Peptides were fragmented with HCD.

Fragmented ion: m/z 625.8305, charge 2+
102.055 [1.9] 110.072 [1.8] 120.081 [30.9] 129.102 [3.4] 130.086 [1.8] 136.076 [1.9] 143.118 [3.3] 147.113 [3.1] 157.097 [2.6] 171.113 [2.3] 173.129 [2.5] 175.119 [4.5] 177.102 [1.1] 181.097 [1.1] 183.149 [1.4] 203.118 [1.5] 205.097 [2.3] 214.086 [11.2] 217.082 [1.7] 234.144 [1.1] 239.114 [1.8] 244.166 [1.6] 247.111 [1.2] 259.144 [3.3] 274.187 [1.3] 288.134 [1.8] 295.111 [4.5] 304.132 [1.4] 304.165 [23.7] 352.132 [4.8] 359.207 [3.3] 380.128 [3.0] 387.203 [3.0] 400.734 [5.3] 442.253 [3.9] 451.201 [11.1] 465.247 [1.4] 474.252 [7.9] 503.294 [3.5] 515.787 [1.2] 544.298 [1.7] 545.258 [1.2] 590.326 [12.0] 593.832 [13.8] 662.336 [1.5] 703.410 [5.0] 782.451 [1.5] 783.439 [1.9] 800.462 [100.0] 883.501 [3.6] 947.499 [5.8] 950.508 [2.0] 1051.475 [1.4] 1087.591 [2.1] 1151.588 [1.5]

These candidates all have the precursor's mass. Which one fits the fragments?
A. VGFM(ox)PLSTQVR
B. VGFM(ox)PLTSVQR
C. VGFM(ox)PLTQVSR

VGFM(ox)PLSTQVR, listed as A. b and y ion matches: 13 for A, 11 for B and 11 for C.

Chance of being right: 0.99
Assigned peaks:
175.12,y1
274.19,y2
503.29,y4
590.33,y5
703.41,y6
800.46,y7
400.73,y7++
947.50,y8
474.25,y8++
1151.59,y10
157.10,b2
304.17,b3
451.20,b4
782.45,y7-H2O
783.44,y7-NH3
883.50,y8-CH4SO
442.25,y8-CH4SO++
465.25,y8-H2O++
1087.59,y10-CH4SO
387.20,b4-CH4SO
129.10,a2
593.83,parent-CH4SO++
177.10,internal GF-CO
205.10,internal GF
295.11,internal FM(ox)
352.13,internal GFM(ox)
120.08,Imm-F